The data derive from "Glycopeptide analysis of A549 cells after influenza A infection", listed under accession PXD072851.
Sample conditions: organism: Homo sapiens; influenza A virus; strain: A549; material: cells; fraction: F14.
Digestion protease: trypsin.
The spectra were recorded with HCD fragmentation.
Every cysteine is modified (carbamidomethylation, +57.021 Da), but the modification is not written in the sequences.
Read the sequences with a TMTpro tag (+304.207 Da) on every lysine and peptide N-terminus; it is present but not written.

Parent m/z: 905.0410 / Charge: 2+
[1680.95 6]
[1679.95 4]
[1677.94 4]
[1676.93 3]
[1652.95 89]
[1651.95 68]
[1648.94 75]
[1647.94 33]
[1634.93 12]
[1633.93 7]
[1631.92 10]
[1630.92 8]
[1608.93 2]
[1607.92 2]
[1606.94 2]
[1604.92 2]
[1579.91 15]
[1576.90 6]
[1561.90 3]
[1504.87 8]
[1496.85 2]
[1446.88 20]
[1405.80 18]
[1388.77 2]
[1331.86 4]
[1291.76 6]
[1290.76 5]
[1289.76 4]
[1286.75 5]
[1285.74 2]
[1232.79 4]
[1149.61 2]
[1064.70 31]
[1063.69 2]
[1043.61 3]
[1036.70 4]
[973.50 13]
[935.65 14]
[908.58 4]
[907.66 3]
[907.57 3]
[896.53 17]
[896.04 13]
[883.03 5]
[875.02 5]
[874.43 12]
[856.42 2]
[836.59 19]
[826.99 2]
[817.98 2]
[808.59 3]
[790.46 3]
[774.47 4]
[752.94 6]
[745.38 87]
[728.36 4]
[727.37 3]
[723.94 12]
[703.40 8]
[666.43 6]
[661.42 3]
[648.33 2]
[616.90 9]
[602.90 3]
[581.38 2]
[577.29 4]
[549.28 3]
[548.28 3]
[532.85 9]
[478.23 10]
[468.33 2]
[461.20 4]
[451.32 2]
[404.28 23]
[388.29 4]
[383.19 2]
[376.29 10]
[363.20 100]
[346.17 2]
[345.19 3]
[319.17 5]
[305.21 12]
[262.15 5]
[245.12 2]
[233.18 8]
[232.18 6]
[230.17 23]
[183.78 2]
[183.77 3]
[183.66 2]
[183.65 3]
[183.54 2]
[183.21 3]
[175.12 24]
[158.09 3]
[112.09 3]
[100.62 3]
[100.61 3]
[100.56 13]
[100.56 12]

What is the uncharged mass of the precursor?
1808.067 Da; that is (m/z − 1.00728) times 2.

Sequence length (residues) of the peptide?
11 amino acid residues.

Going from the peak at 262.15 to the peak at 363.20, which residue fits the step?
Here the gap is 101.05, a match for threonine (T) with its residue mass of 101.05.

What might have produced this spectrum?
VKVEPAVDTSR
Conf.: secure

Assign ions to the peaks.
[(175.12, "y1 +R"), (262.15, "y2 +S"), (363.20, "y3 +T"), (478.23, "y4 +D"), (577.29, "y5 +V"), (648.33, "y6 +A"), (745.38, "y7 +P"), (874.43, "y8 +E"), (973.50, "y9 +V"), (1405.80, "y10 +K"), (703.40, "y10(2+)"), (404.28, "b1 +V"), (836.59, "b2 +K"), (935.65, "b3 +V"), (1064.70, "b4 +E"), (581.38, "b5(2+) +P"), (1232.79, "b6 +A"), (616.90, "b6(2+)"), (1331.86, "b7 +V"), (666.43, "b7(2+)"), (1446.88, "b8 +D"), (723.94, "b8(2+)"), (774.47, "b9(2+) +T"), (817.98, "b10(2+) +S"), (158.09, "y1-NH3"), (245.12, "y2-NH3"), (345.19, "y3-H2O"), (346.17, "y3-NH3"), (461.20, "y4-NH3"), (727.37, "y7-H2O"), (728.36, "y7-NH3"), (856.42, "y8-H2O"), (1388.77, "y10-NH3"), (376.29, "a1"), (808.59, "a2"), (907.66, "a3"), (1036.70, "a4"), (896.04, "p-H2O(2+)"), (896.53, "p-NH3(2+)"), (383.19, "internal PAVD"), (661.42, "internal KVE"), (112.09, "imm. R-NH3"), (305.21, "intact tag")]

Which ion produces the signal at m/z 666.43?
Ion: b7(2+). m/z: 666.43. Corresponds to the first 7 residues (VKVEPAV), charge 2+.

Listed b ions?
b1, b2, b3, b4, b5, b6, b7, b8, b9 and b10.

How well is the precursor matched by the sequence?
The m/z should be 905.0399 in theory, so the error is +1.2 ppm.

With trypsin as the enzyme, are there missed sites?
1, after K2.